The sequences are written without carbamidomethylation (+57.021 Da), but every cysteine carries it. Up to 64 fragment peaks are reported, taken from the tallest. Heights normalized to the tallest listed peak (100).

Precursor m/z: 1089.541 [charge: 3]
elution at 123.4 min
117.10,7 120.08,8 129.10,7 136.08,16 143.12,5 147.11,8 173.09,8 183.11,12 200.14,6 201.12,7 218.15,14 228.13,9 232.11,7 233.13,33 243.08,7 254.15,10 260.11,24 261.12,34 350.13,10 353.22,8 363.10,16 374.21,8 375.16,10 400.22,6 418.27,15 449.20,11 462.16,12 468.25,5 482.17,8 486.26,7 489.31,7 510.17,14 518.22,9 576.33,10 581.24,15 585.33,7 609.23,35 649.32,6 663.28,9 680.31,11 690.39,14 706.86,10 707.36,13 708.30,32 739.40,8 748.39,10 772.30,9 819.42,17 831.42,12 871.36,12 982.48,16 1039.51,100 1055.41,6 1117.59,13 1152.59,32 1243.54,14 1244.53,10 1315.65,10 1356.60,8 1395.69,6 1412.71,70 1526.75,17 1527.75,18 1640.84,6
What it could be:
1. VCSDFVYN(+0.98)SIGIVTALNPYIGYENSASIAK [50%]
2. VCSDFVYNSIGIVTALNPYIGYENSASIAK isolated at M+1 [45%]
Source protein: Aspartate ammonia-lyase (aspA, A0AAI8QH55)
Species: Helicobacter cinaedi
Fragment assignments, assuming the first: 147.11 (y1+); 218.15 (y2+); 418.27 (y4+); 489.31 (y5+); 576.33 (y6+); 819.42 (y8+); 982.48 (y9+); 1039.51 (y10+); 1152.59 (y11+); 1315.65 (y12+); 1412.71 (y13+); 706.86 (y13++); 1526.75 (y14+); 260.11 (b2+); 462.16 (b4+); 609.23 (b5+); 708.30 (b6+); 871.36 (b7+); 1243.54 (b11+); 1356.60 (b12+); 129.10 (y1-H2O+); 200.14 (y2-H2O+); 201.12 (y2-NH3+); 649.32 (y12-H2O++); 1395.69 (y13-NH3+); 1055.41 (b9-H2O+); 232.11 (a2+); 581.24 (a5+); 680.31 (a6+); 173.09 (int(TA)); 228.13 (int(LN)); 233.13 (int(PY-CO)); 261.12 (int(PY)); 350.13 (int(SDF)); 363.10 (int(CSD)); 374.21 (int(PYI)); 375.16 (int(NPY)); 400.22 (int(TALN)); 449.20 (int(SDFV)); 510.17 (int(CSDF)); 120.08 (immonium F); 136.08 (immonium Y); 707.36 (y13++ isotope); 1527.75 (y14+ isotope)

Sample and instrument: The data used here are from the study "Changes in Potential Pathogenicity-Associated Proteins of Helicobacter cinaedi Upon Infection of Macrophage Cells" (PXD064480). Sample source (organism): Helicobacter cinaedi CCUG 18818 = ATCC BAA-847. Sample conditions: strain: ATCC BAA-847. Proteins were cut into peptides with trypsin. Data acquired on Q Exactive HF.